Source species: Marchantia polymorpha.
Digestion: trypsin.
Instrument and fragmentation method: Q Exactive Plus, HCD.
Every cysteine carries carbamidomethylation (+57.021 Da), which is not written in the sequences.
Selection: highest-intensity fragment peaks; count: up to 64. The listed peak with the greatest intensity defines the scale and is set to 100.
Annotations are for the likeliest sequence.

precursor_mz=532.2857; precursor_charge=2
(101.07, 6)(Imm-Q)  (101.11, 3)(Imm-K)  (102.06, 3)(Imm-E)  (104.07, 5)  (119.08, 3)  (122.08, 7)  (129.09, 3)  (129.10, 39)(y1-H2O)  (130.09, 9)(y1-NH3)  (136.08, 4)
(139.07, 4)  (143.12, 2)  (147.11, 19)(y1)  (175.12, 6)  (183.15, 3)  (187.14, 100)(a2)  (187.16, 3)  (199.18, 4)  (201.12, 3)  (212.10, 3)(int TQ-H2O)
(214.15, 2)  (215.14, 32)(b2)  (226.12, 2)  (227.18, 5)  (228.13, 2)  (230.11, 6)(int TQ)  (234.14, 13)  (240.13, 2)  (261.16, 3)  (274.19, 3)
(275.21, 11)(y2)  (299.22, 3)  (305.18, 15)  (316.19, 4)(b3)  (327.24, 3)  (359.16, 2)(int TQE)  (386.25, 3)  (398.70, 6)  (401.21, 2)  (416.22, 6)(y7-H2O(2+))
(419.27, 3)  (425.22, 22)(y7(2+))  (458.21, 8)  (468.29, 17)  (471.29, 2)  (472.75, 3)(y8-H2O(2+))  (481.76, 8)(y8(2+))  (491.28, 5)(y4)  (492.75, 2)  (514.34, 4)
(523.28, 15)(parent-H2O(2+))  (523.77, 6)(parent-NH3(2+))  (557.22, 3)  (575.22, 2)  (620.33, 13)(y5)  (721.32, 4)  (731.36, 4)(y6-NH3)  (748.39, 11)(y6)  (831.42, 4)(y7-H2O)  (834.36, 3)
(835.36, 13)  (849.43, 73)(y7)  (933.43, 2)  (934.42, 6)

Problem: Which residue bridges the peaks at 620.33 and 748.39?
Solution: The distance between the peaks is 128.06, which fits the residue mass of glutamine (Q), 128.06.

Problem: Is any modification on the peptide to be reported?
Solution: None.

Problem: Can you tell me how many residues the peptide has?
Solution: Peptide length = 9 residues.

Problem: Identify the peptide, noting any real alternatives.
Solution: TLTQESEKK
Assignment confidence: very strong
Alternatives: none in contention

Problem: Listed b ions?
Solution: b2 and b3.

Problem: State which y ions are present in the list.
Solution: y1, y2, y4, y5, y6, y7 and y8.

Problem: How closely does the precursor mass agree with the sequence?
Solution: The expected m/z is 532.2851, making the error +1.1 ppm.